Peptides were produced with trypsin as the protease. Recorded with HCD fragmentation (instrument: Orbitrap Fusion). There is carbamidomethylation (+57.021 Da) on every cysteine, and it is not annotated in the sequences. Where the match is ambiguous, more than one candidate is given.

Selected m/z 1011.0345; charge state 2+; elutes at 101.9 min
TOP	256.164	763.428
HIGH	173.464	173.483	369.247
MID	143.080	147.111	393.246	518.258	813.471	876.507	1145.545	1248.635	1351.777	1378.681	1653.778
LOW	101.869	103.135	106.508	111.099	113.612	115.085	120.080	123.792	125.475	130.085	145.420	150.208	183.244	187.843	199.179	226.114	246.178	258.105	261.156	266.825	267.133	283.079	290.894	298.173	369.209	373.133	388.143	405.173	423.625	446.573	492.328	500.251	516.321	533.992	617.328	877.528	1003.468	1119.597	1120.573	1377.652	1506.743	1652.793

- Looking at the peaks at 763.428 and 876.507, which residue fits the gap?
  Observed 113.079, residue mass 113.084, matched to leucine or isoleucine (L/I).

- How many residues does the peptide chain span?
  17 residues long.

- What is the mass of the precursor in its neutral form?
  With 1.00728 as the proton mass, (m/z − 1.00728) × 2 = 2020.054 Da.

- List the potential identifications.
  [Carbamyl]-VLIFQEENEIPSSVFVK
Probability correct: 90%

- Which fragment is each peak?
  {"y1+": 147.111, "y2+": 246.178, "y3+": 393.246, "y7+": 763.428, "y8+": 876.507, "y10+": 1119.597, "y11+": 1248.635, "y14+": 1652.793, "b1+": 143.080, "b2+": 256.164, "b3+": 369.247, "b4+": 516.321, "b9+": 1145.545, "y1-NH3+": 130.085, "a1+": 115.085, "internal QE": 258.105, "internal IF": 261.156, "internal IPS": 298.173, "internal EEN": 373.133, "internal FQE": 405.173, "internal IFQE": 518.258, "internal PSSVFV": 617.328, "imm(F)": 120.080}

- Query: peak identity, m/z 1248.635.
  The signal at m/z 1248.635 corresponds to y11+, namely the last 11 residues (ENEIPSSVFVK), charge 1+.

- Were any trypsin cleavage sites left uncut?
  None present.

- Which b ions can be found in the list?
  b1, b2, b3, b4 and b9.